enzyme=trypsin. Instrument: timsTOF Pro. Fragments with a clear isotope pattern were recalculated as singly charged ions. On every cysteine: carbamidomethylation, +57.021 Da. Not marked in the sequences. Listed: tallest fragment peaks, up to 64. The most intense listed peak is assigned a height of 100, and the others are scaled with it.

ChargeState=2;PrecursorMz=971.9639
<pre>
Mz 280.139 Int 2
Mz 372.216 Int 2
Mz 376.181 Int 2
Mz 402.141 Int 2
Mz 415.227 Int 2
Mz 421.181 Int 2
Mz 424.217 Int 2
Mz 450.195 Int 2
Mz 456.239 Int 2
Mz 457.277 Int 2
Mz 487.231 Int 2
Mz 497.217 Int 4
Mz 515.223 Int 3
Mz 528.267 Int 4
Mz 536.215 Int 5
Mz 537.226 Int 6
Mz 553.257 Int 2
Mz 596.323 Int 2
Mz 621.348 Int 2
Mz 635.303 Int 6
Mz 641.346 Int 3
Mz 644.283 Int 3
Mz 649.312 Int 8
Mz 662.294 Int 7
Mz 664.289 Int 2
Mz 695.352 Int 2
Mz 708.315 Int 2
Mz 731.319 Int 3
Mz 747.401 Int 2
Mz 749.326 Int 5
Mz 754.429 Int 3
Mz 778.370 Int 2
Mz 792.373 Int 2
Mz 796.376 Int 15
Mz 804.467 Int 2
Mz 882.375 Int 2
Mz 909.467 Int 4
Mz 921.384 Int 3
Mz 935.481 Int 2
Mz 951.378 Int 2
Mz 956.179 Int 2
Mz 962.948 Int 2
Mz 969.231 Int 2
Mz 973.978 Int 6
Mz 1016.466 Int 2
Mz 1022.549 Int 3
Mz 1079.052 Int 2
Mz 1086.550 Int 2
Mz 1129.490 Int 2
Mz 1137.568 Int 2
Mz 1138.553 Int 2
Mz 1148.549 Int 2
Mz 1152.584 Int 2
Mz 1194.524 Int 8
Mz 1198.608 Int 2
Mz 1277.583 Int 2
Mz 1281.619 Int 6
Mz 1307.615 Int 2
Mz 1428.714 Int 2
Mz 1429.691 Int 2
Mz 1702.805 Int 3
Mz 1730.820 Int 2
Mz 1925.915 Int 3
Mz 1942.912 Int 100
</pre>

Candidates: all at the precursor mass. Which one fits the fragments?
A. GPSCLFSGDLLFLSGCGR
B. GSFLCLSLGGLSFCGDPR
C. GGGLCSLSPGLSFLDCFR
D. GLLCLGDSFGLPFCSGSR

Option A, GPSCLFSGDLLFLSGCGR.

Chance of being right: 99%
Labelled peaks: 402.141 b4; 487.231 a5; 497.217 b5-H2O; 515.223 b5; 536.215 y5; 644.283 b6-H2O; 649.312 y6; 662.294 b6; 731.319 b7-H2O; 749.326 b7; 778.370 y7-H2O; 796.376 y7; 909.467 y8; 921.384 b9; 962.948 parent-H2O 2+; 1016.466 b10-H2O; 1022.549 y9; 1137.568 y10; 1281.619 y12; 1428.714 y13; 1942.912 parent